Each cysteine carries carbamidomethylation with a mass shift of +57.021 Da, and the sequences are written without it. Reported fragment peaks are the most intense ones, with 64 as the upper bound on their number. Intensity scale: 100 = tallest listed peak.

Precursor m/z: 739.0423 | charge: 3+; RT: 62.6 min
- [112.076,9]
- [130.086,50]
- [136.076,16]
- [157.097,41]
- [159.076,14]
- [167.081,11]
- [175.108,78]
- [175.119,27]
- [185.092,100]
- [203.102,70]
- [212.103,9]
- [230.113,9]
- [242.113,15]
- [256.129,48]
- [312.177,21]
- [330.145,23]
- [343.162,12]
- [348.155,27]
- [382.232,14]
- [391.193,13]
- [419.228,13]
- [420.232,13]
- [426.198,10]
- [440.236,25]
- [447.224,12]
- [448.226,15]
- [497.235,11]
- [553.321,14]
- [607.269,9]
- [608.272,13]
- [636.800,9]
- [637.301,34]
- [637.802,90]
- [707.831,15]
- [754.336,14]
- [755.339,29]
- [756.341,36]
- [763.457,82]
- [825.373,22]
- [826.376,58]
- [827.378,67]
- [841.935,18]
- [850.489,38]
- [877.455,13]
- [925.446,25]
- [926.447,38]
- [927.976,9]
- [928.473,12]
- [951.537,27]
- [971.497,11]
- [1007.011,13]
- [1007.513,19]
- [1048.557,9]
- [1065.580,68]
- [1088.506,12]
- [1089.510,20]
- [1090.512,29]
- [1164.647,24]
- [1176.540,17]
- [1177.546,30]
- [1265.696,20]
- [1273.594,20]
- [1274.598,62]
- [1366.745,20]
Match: TTASTAGMQTTVNTSPLLQHR
Match confidence: 99%
Modifications: none; Molecular formula: C91H155N29O33S; Theoretical neutral mass: 2214.1063 Da; Mass error: -0.5 ppm; Cleavages seen: 16 of 20; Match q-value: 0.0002; Source protein: Diphosphomevalonate decarboxylase (A0A0F7SN57); Measured neutral mass: 2214.105 Da
Peak identities: int(AS) = 159.076; a2 = 175.108; y1 = 175.119; b2-18 = 185.092; b2 = 203.102; int(QT-18) = 212.103; int(QT) = 230.113; b3-18 = 256.129; y2 = 312.177; b4-18 = 343.162; y6^2+ = 382.232; y3 = 440.236; y4 = 553.321; y6 = 763.457; y15^2+ = 841.935; y7 = 850.489; y16^2+ = 877.455; y17^2+ = 927.976; y17^2+ isotope = 928.473; y8 = 951.537; y18^2+ = 971.497; y19^2+ = 1007.011; y19^2+ isotope = 1007.513; y9-17 = 1048.557; y9 = 1065.580; y10 = 1164.647; y11 = 1265.696; y12 = 1366.745

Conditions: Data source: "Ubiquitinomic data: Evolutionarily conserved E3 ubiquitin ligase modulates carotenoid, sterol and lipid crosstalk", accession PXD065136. The sample analysed here came from Phaffia rhodozyma. The sample: strain: CBS 6938; genotype: wild type; material: cells; time: 12 h culture; extract: K-ε-GG ubiquitin remnant peptide enrichment. Proteins were digested with trypsin. MS instrument: Q Exactive HF-X | fragmentation: HCD.